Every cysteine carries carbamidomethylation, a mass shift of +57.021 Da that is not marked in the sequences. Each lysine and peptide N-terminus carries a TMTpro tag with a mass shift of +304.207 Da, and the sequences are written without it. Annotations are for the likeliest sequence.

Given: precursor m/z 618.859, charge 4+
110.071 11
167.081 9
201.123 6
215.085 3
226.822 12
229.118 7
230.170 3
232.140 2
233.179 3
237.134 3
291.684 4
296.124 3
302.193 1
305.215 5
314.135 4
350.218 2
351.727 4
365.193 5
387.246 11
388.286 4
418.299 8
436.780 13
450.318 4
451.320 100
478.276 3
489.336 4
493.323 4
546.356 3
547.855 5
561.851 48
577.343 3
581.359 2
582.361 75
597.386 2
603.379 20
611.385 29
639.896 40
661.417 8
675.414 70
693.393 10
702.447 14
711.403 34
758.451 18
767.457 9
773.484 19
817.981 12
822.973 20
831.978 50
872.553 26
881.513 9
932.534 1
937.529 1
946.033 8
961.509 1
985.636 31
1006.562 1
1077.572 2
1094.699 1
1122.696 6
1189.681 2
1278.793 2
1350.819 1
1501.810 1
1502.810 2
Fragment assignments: 451.320 = y1 +K; 582.361 = y2 +M; 291.684 = y2^2; 711.403 = y3 +E; 418.299 = b1 +L; 489.336 = b2 +A; 546.356 = b3 +G; 603.379 = b4 +G; 702.447 = b5 +V; 773.484 = b6 +A; 872.553 = b7 +V; 985.636 = b8 +I; 1122.696 = b9 +H; 561.851 = b9^2; 611.385 = b10^2 +V; 1278.793 = b11 +G; 639.896 = b11^2; 675.414 = b12^2 +A; 767.457 = b14^2 +PS; 831.978 = b15^2 +E; 881.513 = b16^2 +V; 946.033 = b17^2 +E; 693.393 = y3-H2O; 758.451 = b14-H2O^2; 822.973 = b15-H2O^2; 1094.699 = a9; 201.123 = internal EV-CO; 229.118 = internal EV; 237.134 = internal HV; 296.124 = internal PSE-H2O; 314.135 = internal PSE; 350.218 = internal VIH; 365.193 = internal HVGA; 110.071 = immonium H; 305.215 = cleaved tag
Hits:
  LAGGVAVIHVGAPSEVEMK [0.99]
Modified residues: only the fixed ones; Calculated monoisotopic mass: 2471.4067 Da; Source protein: Chaperonin GroEL (groEL, Q6MRI1); Position in protein: 371-389; Observed mass: 2471.407 Da; Residues the ladder does not order: P13-S14

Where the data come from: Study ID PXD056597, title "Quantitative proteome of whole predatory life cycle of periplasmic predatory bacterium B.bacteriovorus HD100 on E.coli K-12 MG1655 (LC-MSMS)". The sample was obtained from Bdellovibrio bacteriovorus HD100. Recorded for this sample: strain: HD100 and K-12 MG1655; material: cell pellet; genotype: wild type; medium: Ca/HEPES buffer. The protein sample was treated with trypsin for digestion. The instrument used was Orbitrap Fusion Lumos.